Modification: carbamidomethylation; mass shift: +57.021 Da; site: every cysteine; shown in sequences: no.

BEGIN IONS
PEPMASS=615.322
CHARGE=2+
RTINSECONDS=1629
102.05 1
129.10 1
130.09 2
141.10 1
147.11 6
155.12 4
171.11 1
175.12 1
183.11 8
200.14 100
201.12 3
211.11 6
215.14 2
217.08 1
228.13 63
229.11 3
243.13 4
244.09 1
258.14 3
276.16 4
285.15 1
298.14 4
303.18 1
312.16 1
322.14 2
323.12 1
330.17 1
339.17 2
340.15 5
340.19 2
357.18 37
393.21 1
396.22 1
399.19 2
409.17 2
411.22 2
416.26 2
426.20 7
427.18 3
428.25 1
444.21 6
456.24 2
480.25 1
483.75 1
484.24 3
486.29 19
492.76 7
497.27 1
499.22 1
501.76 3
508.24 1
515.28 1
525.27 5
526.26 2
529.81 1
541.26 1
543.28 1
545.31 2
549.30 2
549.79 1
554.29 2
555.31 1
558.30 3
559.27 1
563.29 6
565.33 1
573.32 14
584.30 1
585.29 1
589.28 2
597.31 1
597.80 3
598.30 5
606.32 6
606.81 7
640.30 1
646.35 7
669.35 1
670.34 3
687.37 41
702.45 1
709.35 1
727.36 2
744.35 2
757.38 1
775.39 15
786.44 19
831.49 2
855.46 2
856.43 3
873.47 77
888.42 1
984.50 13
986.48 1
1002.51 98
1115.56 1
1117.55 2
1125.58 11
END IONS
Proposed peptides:
* NLESVNSPIEK (confidence 99%)
Molecular formula: C52H88N14O20; Calculated monoisotopic mass: 1228.6299 Da; Matched intensity: 80%; Measured neutral mass: 1228.629 Da; Order not shown by the fragments: P8-I9
What each peak is: 102.05 [Imm-E]; 129.10 [y1-H2O]; 130.09 [y1-NH3]; 147.11 [y1]; 200.14 [a2]; 211.11 [b2-NH3]; 215.14 [internal LE-CO]; 217.08 [internal ES]; 228.13 [b2]; 243.13 [internal LE]; 258.14 [y2-H2O]; 276.16 [y2]; 312.16 [internal LES-H2O]; 330.17 [internal LES]; 339.17 [b3-H2O]; 340.15 [b3-NH3]; 340.19 [internal PIE]; 357.18 [b3]; 426.20 [b4-H2O]; 444.21 [b4]; 486.29 [y4]; 492.76 [y9-H2O^2+]; 501.76 [y9^2+]; 515.28 [a5]; 525.27 [b5-H2O]; 543.28 [b5]; 549.30 [y10-H2O^2+]; 555.31 [y5-H2O]; 558.30 [y10^2+]; 573.32 [y5]; 606.32 [p-H2O^2+]; 606.81 [p-NH3^2+]; 669.35 [y6-H2O]; 670.34 [y6-NH3]; 687.37 [y6]; 744.35 [b7]; 786.44 [y7]; 855.46 [y8-H2O]; 873.47 [y8]; 984.50 [y9-H2O]; 1002.51 [y9]

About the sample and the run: Conditions of this sample: run type: standard. Fragmentation mode: HCD. Source: synthetic peptides.